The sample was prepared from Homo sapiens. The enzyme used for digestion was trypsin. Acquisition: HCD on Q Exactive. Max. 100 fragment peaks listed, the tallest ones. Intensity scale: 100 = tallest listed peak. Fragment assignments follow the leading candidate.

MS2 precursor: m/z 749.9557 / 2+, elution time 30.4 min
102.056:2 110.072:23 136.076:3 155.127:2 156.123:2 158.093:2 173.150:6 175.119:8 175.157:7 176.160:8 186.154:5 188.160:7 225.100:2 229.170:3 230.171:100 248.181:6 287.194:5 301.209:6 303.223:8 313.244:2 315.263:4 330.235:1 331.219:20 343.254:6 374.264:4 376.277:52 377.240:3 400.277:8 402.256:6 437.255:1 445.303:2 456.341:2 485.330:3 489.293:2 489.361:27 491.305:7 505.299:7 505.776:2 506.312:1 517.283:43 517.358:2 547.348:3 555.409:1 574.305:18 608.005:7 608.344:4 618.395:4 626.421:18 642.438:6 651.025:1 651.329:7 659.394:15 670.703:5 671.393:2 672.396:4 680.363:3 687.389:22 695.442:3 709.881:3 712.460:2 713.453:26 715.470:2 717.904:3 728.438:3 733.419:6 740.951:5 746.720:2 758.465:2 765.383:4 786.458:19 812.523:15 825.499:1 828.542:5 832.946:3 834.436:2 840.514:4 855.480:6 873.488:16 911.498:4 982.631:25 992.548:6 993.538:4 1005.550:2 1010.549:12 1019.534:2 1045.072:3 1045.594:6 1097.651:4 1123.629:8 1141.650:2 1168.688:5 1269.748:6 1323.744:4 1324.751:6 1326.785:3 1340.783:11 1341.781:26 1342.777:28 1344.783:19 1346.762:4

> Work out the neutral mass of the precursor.
From (m/z − 1.00728) × 2 we get 1497.897 Da.

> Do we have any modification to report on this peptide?
Yes, the peptide carries a TMT 6/10/11-plex tag on the N-terminus and a TMT 6/10/11-plex tag on K10.

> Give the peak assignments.
H immonium 110.07
internal-SH 225.10
tag ion 230.17
a(1) 303.22
b(1) 331.22
a(2) 374.26
y(1) 376.28
b(2) 402.26
internal-IVSH 437.26
a(3) 489.29
y(2) 489.36
b(8)++ 505.78
b(3) 517.28
b(4) 574.31
y(3) 626.42
a(5) 659.39
b(5) 687.39
y(4)-H2O 695.44
y(4) 713.45
p-H2O++ 740.95
a(6) 758.47
b(6) 786.46
y(5) 812.52
b(7)-H2O 855.48
b(7) 873.49
y(7) 982.63
b(8)-H2O 992.55
b(8) 1010.55
y(8) 1097.65
b(9) 1123.63
y(9) 1168.69

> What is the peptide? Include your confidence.
[TMT6plex]-TADGIVSHLK[TMT6plex]
Assignment confidence: firm, 99%